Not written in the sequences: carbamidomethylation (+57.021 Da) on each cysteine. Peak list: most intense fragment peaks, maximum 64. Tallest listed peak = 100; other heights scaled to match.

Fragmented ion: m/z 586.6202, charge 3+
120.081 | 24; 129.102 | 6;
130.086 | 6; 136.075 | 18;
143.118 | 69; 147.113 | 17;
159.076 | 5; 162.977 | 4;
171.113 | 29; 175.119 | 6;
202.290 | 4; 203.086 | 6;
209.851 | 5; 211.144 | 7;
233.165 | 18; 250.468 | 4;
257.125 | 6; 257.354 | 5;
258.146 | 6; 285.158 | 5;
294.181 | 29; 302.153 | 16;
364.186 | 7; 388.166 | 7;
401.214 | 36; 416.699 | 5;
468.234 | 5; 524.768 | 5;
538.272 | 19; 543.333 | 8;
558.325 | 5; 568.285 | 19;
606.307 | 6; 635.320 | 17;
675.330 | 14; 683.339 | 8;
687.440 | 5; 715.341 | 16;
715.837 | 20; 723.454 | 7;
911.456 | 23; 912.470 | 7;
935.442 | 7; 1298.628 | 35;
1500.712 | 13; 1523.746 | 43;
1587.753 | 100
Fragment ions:
Y immonium 136.075
a2 143.118
int. SA 159.076
b2 171.113
y1 175.119
int. AM 203.086
b3 258.146
int. SYL 364.186
y3 401.214
y7^2 468.234
y8^2 524.768
y4 538.272
y9^2 606.307
y5 675.330
y11-CH4SO^2 683.339
y11^2 715.341
y11^2 M+1 715.837
y7 935.442
y10 1298.628
y12 1500.712
y13-CH4SO 1523.746
y13 1587.753
Peptide matches:
1) AVSAMSYLLM(+15.99)HHPER (confidence 99%)
Mass error: -0.1 ppm
Explained intensity: 65%
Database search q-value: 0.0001
Order not fixed by the main ion series: A1-V2, L9-M10, P13-E14

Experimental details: Species in the dataset: Spodoptera frugiperda and Trichoplusia ni. Sample conditions: strain: High Five; material: cells; extract: tryptic peptides, high pH reversed-phase prefractionated; method: MaxQuant Andromeda peak list, HCD FTMS. Peptides were generated by digestion with trypsin. Peaks come from MaxQuant's processed lists, in which most multiply charged fragments are given as 1+.